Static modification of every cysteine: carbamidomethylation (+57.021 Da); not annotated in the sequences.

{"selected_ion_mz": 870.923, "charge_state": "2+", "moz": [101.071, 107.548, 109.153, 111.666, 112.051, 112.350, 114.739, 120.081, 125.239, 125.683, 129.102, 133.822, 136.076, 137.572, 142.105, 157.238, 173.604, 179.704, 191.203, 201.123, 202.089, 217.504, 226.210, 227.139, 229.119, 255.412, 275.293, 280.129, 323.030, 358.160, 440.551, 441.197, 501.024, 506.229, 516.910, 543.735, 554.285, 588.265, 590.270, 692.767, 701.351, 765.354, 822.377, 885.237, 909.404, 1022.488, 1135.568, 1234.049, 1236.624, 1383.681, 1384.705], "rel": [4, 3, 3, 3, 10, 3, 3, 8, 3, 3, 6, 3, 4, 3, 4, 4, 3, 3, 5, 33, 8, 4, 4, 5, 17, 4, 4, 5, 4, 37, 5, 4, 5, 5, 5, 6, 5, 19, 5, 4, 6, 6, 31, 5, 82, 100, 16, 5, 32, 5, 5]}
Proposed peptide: DLEFTILSGNNGDAFK 99%
Formula: C77H117N19O27; Calculated mass: 1739.8366 Da; Intensity explained: 71%; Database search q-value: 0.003; Protein match: Uncharacterized protein (A0A913X7I8); Position in protein: 1447-1462; Neutral mass: 1739.831 Da
Identified fragments: y10 at 1022.49, y9 at 909.40, b3 at 358.16, a2 at 201.12, y12 at 1236.62, y8 at 822.38, b5-H2O at 588.27, b2 at 229.12, y11 at 1135.57, imm F at 120.08, y7 at 765.35, b6-H2O at 701.35, y1-H2O at 129.10, y13 at 1383.68

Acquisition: Source species: Exaiptasia diaphana. Phosphoproteomics of the sea anemone Aiptasia comparing aposymbiotic (symbiont-free) and symbiotic anemones. Conditions of this sample: material: whole anemones; extract: TiO2 phosphopeptide enrichment after high pH fractionation. Cleavage enzyme: trypsin. Charge deconvolution was applied to those fragments whose charge was readable.